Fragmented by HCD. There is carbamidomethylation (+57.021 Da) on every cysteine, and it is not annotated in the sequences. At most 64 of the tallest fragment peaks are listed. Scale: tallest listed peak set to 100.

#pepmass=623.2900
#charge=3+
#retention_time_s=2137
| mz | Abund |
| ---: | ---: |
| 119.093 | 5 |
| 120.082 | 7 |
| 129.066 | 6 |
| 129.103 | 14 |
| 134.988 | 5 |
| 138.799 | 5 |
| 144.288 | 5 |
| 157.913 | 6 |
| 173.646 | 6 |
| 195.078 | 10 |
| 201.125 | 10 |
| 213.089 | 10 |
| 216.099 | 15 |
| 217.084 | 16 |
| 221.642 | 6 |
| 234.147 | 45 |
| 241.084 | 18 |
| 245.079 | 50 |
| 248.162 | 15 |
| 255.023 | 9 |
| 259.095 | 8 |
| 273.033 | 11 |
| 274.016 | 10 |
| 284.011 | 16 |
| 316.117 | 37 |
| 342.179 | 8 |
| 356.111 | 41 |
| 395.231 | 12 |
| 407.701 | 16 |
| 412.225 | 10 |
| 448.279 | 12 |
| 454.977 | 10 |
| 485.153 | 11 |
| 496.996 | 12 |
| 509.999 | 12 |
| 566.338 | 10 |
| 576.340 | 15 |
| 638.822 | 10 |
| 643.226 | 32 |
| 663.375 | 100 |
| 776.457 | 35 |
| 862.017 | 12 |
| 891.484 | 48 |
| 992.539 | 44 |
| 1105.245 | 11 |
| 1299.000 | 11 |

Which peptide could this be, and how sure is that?
EEDEASSQTDLSQTISK (prob. 99%)

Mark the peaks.
129.103: y1-H2O+, 201.125: LS internal, 216.099: SQ internal, 217.084: TD internal, 234.147: y2+, 241.084: b2-H2O+, 245.079: ED internal, 259.095: b2+, 316.117: DEA internal, 356.111: b3-H2O+, 448.279: y4+, 485.153: b4-H2O+, 576.340: y5+, 638.822: y12-H2O++, 643.226: b6-H2O+, 663.375: y6+, 776.457: y7+, 891.484: y8+, 992.539: y9+